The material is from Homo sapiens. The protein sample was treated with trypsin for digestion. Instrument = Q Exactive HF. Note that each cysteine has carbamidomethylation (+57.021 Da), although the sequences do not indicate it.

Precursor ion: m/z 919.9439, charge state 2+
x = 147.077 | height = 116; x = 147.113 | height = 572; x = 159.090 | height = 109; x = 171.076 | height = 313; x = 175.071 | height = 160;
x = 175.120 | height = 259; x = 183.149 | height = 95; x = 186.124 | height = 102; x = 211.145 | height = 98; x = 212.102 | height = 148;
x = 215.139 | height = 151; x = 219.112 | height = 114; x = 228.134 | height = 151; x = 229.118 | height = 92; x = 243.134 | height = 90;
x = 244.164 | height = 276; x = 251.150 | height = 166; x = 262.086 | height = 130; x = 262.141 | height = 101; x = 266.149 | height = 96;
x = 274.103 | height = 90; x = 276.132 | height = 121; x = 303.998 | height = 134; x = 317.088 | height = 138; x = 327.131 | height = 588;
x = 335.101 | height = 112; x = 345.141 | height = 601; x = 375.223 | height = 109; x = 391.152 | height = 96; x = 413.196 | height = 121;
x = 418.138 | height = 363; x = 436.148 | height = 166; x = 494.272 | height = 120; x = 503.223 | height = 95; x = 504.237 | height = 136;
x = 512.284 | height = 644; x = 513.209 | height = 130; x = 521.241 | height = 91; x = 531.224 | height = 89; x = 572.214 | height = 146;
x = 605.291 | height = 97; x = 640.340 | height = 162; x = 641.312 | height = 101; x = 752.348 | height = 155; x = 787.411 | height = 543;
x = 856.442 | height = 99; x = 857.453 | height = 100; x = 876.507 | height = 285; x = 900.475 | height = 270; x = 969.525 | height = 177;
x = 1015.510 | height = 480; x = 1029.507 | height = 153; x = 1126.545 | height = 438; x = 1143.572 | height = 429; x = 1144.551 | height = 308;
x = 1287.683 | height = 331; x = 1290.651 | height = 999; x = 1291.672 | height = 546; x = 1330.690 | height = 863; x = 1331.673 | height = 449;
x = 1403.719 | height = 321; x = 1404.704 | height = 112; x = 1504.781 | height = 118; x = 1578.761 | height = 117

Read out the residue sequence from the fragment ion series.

At charge 2+, a precursor m/z of 919.9439 gives a neutral mass of 1837.873 Da.

y series from the C-terminal end, starting value H2O + H+ (19.018):
y1 147.113: +128.095 = K
y2 262.141: +115.028 = D
y3 375.223: +113.082 = L/I
y4 512.284: +137.061 = H
y5 640.340: +128.056 = Q
y6 787.411: +147.071 = F
y8 1015.510: +228.099 = tentatively D + L/I, or E + V, or M + P, or N + N, order unknown
y9 1143.572: +128.062 = Q
y10 1290.651: +147.079 = F
y11 1403.719: +113.068 = L/I
y12 1504.781: +101.062 = T
Beyond the last y ion, up to the whole peptide (MH+): 334.10 = a stretch that the mass alone does not identify

Starting from a proton (1.007), the b series reads from the N-terminus:
b2 175.071: +174.064 = perhaps S + S
b3 335.101: +160.030 = C(+57.02)
b4 436.148: +101.047 = T

These steps get as far as <gap 174.064>CTLFQ<gap 228.099>FQHLDK, leaving the gaps open. Read L as L or I.

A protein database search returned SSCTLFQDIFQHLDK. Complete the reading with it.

174.064 = SS (calculated 174.064)
228.099 = DI (calculated 228.111)
Calculated mass 1837.867 Da; observed 1837.873 Da.

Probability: 99%
Fragment matches: 147.077 -> a(2)+, 147.113 -> y(1)+, 175.071 -> b(2)+, 215.139 -> internal TL, 229.118 -> internal DI, 251.150 -> internal HL, 262.086 -> internal CT, 262.141 -> y(2)+, 276.132 -> internal FQ, 317.088 -> b(3)-H2O+, 335.101 -> b(3)+, 375.223 -> y(3)+, 413.196 -> internal FQH, 418.138 -> b(4)-H2O+, 436.148 -> b(4)+, 494.272 -> y(4)-H2O+, 512.284 -> y(4)+, 531.224 -> b(5)-H2O+, 640.340 -> y(5)+, 787.411 -> y(6)+, 1015.510 -> y(8)+, 1126.545 -> y(9)-NH3+, 1143.572 -> y(9)+, 1290.651 -> y(10)+, 1403.719 -> y(11)+, 1504.781 -> y(12)+